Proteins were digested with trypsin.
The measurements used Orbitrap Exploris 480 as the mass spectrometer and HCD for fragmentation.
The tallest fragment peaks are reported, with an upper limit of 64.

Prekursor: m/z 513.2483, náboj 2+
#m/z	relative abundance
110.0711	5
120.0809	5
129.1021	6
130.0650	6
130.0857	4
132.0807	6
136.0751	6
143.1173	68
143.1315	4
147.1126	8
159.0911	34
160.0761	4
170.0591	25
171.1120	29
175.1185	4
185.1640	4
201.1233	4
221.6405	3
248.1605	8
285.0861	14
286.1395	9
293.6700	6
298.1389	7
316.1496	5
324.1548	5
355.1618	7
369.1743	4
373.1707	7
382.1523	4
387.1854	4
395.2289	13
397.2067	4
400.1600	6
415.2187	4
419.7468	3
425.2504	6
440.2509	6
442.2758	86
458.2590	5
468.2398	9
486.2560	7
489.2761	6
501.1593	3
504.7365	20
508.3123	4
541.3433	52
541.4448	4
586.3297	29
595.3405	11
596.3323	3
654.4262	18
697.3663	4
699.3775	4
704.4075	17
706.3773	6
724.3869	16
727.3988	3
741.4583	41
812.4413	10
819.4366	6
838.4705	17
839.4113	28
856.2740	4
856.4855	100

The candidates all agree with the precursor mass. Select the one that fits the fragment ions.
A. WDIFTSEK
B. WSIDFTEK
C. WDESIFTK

Best fit: C
Matched fragment ions of the b and y series: 3 for A, 2 for B and 7 for C.

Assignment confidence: almost certain
Annotation:
y1: 147.1126
y2: 248.1605
y3: 395.2289
y4: 508.3123
y5: 595.3405
y6: 724.3869
y7: 839.4113
y1-H2O: 129.1021
y1-NH3: 130.0857
y6-H2O: 706.3773
precursor-NH3^2: 504.7365
immonium F: 120.0809
immonium W: 159.0911
Probably co-isolated: AVDSLVPIGR [z=2] - b2 171.1120, y1 175.1185, b3 286.1395, b4 373.1707, y4 442.2758, b5 486.2560, y5 541.3433, y6 654.4262, y7 741.4583, y8 856.4855